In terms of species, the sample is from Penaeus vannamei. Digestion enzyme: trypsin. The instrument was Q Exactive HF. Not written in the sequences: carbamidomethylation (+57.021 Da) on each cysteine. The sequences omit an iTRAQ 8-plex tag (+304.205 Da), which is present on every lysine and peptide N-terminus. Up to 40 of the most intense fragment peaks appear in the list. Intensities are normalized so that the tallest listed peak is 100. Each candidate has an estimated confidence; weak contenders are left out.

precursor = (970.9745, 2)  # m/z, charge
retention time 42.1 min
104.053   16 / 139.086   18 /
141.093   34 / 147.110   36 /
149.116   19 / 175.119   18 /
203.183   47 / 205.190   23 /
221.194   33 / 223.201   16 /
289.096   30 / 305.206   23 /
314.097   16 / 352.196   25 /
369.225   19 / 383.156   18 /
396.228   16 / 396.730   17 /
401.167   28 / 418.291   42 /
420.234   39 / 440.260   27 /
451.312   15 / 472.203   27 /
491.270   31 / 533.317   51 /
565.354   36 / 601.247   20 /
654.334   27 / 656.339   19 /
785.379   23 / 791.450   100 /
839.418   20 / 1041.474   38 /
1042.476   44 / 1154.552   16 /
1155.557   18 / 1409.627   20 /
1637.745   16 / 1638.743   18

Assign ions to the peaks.
m/z 418.291: b1
m/z 440.260: y4
m/z 352.196: y3-NH3
m/z 785.379: y7
m/z 1409.627: y13
m/z 656.339: y6
m/z 369.225: y3
m/z 175.119: y1

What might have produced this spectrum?
  LNYAAGFDESEAPPR, 0.90

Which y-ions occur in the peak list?
y1, y3, y4, y6, y7 and y13.

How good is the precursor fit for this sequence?
Calculated m/z: 970.9864; error: -12.3 ppm.

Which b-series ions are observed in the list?
b1.

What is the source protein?
Peptidase M60 domain-containing protein (C7M84_018878, A0A423SGB9), residues 509 to 523; number of other genes with the same peptide: 1.